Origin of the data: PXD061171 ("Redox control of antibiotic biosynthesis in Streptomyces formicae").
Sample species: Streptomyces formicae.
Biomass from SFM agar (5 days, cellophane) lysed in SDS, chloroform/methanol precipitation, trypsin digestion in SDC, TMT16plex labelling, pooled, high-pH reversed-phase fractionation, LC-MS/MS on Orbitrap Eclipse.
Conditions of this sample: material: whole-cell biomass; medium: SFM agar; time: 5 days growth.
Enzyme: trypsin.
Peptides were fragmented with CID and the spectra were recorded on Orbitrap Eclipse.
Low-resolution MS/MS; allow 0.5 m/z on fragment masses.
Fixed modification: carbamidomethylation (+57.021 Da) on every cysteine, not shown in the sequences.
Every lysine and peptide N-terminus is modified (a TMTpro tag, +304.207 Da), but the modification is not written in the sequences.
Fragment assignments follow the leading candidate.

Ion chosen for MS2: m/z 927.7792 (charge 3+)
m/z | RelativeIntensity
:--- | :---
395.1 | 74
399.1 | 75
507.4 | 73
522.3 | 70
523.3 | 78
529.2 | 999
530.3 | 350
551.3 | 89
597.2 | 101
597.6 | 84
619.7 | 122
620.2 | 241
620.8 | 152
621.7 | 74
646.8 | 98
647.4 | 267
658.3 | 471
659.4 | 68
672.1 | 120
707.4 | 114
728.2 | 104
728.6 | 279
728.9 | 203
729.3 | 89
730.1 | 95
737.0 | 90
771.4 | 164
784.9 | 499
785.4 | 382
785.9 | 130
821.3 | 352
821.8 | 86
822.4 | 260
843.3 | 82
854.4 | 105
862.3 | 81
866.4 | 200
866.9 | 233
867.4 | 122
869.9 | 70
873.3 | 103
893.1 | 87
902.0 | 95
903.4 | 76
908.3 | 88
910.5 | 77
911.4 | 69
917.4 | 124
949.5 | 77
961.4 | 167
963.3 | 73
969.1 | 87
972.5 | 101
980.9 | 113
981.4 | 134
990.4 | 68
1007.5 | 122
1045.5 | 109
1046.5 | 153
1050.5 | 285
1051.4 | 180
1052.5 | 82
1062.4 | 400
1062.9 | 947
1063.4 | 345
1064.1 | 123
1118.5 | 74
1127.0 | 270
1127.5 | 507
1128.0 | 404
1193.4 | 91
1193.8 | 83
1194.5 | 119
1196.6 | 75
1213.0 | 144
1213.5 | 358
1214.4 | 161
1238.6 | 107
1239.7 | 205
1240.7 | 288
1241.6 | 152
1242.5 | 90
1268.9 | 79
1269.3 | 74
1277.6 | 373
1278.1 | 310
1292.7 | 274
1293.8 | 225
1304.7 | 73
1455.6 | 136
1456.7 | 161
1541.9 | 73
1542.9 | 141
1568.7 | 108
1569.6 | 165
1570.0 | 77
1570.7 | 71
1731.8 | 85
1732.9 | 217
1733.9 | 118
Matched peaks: 523.3 [a2] | 529.2 [y5] | 530.3 [y5 13C] | 551.3 [b2] | 658.3 [y6] | 659.4 [y6 13C] | 728.6 [b10 2+] | 784.9 [b11 2+] | 821.3 [y7] | 866.9 [b12 2+] | 917.4 [b13 2+] | 949.5 [y8] | 981.4 [b14 2+] | 990.4 [b6-NH3] | 1007.5 [b6] | 1046.5 [b7-H2O] | 1050.5 [y9] | 1051.4 [y9 13C] | 1062.9 [b15 2+] | 1127.5 [b16 2+] | 1193.4 [b8] | 1213.5 [y10] | 1214.4 [y10 13C] | 1292.7 [b9] | 1293.8 [b9 13C] | 1455.6 [b10] | 1568.7 [b11] | 1731.8 [b12]
Plausible peptides:
1) FVDPEDGEVYLYTQYEPADAR 99%
Elemental formula: C120[13C]7H182N26[15N]2O42; Share of listed intensity explained: 43%; Bond coverage: 11 of 20; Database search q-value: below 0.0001; Observed mass: 2780.316 Da; Residues whose order the peaks leave open: F1-V2, D3-D6, G7-E8, P17-R21